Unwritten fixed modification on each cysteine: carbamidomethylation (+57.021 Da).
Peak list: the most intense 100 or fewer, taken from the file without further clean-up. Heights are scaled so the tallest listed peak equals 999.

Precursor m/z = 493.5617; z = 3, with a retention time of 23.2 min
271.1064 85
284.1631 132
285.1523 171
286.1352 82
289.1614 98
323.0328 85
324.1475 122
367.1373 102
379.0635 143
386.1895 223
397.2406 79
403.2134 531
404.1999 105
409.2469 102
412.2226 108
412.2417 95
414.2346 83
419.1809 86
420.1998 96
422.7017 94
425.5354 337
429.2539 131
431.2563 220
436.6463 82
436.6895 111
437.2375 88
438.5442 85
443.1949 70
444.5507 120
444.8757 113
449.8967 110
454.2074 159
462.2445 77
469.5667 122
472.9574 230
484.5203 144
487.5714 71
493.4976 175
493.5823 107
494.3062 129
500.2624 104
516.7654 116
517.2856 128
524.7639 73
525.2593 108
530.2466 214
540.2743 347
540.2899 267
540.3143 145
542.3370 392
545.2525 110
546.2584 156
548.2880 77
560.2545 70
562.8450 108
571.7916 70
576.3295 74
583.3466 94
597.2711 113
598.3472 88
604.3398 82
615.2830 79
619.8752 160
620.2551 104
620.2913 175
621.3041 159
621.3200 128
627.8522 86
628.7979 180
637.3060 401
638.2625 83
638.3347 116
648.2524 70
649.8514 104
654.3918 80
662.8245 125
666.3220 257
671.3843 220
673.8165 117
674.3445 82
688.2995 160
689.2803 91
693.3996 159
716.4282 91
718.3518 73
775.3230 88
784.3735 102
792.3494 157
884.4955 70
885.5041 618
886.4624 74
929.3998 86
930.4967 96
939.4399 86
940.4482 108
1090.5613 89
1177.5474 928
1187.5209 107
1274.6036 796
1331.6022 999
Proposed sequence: FGPSCKFDHPMR
Match confidence: 90%
Mods: only the fixed ones | Formula: C65H95N19O17S2 | Intensity explained: 21% | Bonds covered: 4 of 11 | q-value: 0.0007 | Neutral mass: 1477.663 Da
Peak assignments:
mz,ion
403.2134,y3 +PMR
540.2743,y4 +H
1177.5474,y9
1331.6022,y11 +GP
386.1895,y3-NH3
638.2625,y5-NH3
628.7979,y10-H2O(2+)

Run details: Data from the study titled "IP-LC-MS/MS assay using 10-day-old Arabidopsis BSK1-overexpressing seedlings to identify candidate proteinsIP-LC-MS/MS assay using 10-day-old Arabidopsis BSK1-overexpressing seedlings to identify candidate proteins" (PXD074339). The specimen is from Arabidopsis thaliana. Sample conditions: material: seedlings; time: 10 days; extract: anti-GFP immunoprecipitation. enzyme=trypsin. The measurements used timsTOF Pro as the mass spectrometer and CID for fragmentation.